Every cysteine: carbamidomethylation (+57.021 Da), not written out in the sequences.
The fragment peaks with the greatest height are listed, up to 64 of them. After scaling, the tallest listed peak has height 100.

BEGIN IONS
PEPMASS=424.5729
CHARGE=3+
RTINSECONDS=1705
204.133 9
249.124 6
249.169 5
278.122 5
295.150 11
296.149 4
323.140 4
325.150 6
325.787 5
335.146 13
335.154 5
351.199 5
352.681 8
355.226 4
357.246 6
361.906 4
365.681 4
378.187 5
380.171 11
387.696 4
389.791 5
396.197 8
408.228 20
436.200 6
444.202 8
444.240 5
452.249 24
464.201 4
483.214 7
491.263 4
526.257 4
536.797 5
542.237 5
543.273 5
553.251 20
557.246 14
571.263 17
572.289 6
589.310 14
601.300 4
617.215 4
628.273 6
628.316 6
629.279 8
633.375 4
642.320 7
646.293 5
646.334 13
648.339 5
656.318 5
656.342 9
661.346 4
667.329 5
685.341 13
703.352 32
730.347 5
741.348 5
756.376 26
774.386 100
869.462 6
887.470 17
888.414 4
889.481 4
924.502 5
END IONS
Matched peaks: 204.133 (y2); 351.199 (y3); 452.249 (y4); 589.310 (y5); 646.334 (y6); 703.352 (y7); 774.386 (y8); 387.696 (y8^2+); 887.470 (y9); 444.240 (y9^2+); 572.289 (y5-NH3); 628.316 (y6-H2O); 685.341 (y7-H2O); 756.376 (y8-H2O); 869.462 (y9-H2O); 249.124 (int(TF))
Match: TVALIAGGHTFGK
Match probability: 0.99
Mods: none | Chemical formula: C58H94N16O16 | Monoisotopic mass: 1270.7034 Da | Explained intensity: 47% | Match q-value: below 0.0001 | From protein: Catalase-peroxidase (katG, O31066) | Position in protein: 250-262 | Observed mass: 1270.697 Da | Peptide ends: one end was not made by the enzyme | Order not fixed by the main ion series: T1-L4, G12-K13

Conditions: The sample material stems from Caulobacter vibrioides NA1000. Sample conditions: strain: NA1000; medium: PYE. The proteins were cleaved with trypsin. Note that the instrument was timsTOF Pro.